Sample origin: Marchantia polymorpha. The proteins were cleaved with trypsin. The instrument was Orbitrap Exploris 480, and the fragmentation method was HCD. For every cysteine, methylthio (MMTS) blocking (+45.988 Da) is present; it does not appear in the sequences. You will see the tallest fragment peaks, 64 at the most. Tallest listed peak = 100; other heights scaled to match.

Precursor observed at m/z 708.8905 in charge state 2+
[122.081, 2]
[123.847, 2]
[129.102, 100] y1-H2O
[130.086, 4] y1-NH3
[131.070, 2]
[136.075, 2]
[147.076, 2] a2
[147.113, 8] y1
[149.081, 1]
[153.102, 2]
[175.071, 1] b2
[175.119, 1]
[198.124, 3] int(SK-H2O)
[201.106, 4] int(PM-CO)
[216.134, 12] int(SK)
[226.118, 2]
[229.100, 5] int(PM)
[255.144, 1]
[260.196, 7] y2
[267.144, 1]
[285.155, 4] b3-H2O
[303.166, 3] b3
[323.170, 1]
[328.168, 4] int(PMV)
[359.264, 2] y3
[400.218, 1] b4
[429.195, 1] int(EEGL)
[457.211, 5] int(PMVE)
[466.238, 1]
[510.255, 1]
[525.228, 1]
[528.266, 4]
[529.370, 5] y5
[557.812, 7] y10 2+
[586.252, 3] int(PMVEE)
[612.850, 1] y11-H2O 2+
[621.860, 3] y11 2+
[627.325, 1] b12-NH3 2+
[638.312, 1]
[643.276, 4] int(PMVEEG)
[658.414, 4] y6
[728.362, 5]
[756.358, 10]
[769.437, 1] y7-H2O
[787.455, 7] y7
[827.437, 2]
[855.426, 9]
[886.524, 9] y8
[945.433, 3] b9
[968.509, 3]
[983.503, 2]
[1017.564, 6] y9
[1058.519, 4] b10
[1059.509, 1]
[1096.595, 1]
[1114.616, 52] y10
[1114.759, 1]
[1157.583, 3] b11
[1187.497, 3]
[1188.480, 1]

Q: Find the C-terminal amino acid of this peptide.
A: Lysine, i.e. K.

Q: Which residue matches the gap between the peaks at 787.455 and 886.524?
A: Measured gap 99.069 versus residue mass 99.068: a match to valine (V).

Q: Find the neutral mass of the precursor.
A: 1415.766 Da [(m/z − 1.00728) × 2].

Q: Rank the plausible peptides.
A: SSKPMVEEGLVIK (0.99)

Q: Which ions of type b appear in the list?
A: b2, b3, b4, b9, b10 and b11.

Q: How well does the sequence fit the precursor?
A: Error in ppm: -2.1 (calculated m/z 708.8920).

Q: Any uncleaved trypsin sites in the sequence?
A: Missed cleavages: none.